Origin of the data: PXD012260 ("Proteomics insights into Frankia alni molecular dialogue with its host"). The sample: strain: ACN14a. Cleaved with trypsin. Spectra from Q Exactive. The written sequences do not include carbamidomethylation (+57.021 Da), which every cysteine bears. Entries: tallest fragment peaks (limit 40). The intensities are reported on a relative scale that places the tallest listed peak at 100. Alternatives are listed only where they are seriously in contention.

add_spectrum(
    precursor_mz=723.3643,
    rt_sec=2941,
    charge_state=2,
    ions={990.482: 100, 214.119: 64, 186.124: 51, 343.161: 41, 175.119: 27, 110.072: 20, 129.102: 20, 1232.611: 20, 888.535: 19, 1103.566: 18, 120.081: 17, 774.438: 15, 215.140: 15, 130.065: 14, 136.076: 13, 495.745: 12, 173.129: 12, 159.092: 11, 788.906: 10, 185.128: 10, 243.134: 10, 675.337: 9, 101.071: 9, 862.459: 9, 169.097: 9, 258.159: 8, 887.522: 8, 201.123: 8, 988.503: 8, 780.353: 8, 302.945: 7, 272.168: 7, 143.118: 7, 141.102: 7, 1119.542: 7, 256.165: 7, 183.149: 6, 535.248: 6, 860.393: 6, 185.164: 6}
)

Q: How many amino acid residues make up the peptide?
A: The peptide has 13 residues.

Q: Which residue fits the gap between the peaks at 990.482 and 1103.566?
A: The difference is 113.084, which corresponds to leucine or isoleucine (L/I), residue mass 113.084.

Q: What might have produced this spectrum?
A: NVELPLCYAGGPR, probability 0.99

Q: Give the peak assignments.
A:
136.08,imm Y
175.12,y1
186.12,a2
214.12,b2
215.14,internal EL-CO
243.13,internal EL
343.16,b3
495.75,y9²⁺
780.35,y7
990.48,y9
1103.57,y10
1232.61,y11

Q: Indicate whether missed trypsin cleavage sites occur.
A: Zero.

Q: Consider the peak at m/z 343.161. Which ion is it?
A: The ion at m/z 343.161 is b3, corresponding to the first 3 residues (NVE), charge 1+.